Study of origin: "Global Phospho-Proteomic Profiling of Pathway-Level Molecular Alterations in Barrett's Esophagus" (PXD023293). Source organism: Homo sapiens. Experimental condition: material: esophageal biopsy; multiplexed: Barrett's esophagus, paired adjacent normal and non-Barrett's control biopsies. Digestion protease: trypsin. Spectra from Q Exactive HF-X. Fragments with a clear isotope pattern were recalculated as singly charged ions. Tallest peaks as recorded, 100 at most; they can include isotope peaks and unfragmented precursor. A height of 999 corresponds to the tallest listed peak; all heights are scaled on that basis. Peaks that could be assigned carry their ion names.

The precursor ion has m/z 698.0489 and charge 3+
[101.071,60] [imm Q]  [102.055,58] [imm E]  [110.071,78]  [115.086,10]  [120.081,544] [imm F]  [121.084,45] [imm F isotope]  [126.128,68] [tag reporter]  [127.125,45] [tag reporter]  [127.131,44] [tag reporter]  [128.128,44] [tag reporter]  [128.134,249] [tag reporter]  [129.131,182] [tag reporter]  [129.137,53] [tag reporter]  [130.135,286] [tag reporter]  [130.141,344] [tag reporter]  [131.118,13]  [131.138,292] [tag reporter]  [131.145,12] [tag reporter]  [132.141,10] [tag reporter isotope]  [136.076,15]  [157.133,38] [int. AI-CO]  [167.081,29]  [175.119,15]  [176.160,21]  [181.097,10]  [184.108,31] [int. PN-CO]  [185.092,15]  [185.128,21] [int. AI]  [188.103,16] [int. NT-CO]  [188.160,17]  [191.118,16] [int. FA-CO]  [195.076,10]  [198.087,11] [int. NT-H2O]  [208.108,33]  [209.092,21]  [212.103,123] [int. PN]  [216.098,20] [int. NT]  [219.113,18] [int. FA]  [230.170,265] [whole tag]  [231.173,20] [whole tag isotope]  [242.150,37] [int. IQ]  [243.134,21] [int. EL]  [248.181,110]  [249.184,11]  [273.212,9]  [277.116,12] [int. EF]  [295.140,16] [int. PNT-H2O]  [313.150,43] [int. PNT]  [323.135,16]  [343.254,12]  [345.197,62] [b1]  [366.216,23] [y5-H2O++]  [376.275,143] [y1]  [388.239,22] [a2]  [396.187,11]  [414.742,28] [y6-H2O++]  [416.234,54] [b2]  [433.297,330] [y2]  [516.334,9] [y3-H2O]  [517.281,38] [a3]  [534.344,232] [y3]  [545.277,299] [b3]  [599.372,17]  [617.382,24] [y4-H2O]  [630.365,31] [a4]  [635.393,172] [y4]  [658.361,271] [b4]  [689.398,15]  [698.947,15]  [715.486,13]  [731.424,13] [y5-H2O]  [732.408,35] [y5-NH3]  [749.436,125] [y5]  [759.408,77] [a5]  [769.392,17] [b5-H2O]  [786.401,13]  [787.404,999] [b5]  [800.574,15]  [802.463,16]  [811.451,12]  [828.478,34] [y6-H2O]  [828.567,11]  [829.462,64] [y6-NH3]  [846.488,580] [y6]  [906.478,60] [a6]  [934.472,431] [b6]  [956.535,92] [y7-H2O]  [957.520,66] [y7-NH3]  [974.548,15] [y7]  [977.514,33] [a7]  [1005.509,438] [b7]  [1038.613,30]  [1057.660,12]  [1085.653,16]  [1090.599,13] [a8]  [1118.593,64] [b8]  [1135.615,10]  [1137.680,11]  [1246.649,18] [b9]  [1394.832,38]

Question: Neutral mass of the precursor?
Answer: By the relation M = (m/z − 1.00728) × 3, M is 2091.125 Da.

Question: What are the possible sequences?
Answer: [TMT6plex]-DAELEFAIQPNTTGK[TMT6plex] (prob. 99%)

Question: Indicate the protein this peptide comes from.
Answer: Moesin (MSN, P26038), residues 13 to 27 (not unique: other genes encoding it, 2).